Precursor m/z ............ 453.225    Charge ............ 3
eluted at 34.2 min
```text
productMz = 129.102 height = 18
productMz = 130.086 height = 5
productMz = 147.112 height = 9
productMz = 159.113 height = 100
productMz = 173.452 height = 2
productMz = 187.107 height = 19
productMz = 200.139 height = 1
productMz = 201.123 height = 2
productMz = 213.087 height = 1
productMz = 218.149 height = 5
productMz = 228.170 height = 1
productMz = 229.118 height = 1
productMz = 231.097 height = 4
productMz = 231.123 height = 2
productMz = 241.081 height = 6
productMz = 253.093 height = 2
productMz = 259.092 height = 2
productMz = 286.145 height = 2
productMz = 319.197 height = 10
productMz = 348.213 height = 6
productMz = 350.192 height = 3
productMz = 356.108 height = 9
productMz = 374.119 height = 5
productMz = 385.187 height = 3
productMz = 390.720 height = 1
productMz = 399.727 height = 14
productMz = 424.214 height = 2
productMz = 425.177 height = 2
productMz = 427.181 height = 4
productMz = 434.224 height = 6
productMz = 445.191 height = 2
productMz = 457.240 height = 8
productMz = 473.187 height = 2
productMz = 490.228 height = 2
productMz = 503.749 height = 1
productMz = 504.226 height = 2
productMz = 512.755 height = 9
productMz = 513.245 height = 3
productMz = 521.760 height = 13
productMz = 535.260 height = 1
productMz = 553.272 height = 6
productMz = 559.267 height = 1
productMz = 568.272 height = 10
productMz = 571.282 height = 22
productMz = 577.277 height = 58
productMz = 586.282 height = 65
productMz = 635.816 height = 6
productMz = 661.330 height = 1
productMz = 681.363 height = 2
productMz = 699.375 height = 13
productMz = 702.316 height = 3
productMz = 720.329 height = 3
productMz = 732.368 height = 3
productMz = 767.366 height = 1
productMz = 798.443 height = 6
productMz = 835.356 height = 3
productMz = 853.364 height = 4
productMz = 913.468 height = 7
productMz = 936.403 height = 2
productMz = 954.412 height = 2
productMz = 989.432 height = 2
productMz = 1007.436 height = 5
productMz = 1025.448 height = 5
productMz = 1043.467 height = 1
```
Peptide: SVEEDVKHDTAK [99%]
Modified residues: none; Chemical formula: C56H92N16O23; Theoretical neutral mass: 1356.6521 Da; Stretches of unproven order: none
Peak labels: y1-H2O 129.102; y1-NH3 130.086; y1 147.112; a2 159.113; b2 187.107; y2-H2O 200.139; y2-NH3 201.123; y2 218.149; int VK 228.170; int VE 229.118; int EE-CO 231.097; int EE-H2O 241.081; int HD 253.093; int EE 259.092; y5++ 286.145; y3 319.197; y6++ 350.192; int EED-H2O 356.108; int EED 374.119; b7-H2O++ 385.187; y7-H2O++ 390.720; y7++ 399.727; y11+++ 424.214; int HDTA 425.177; b4-H2O 427.181; y4 434.224; b4 445.191; y8++ 457.240; int VEED 473.187; y9-H2O++ 512.755; y9-NH3++ 513.245; y9++ 521.760; y5-H2O 553.272; y5 571.282; y10-H2O++ 577.277; y10++ 586.282; y11++ 635.816; y6-H2O 681.363; y6 699.375; y7 798.443; y8 913.468

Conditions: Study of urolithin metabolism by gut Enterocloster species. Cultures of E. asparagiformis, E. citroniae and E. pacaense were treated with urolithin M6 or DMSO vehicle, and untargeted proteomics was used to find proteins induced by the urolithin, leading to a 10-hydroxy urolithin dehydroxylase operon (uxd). Conditions of this sample: material: cell lysate; treatment: vehicle (DMSO); time: 4 h. The digestion used trypsin. Note that the instrument was Orbitrap Fusion.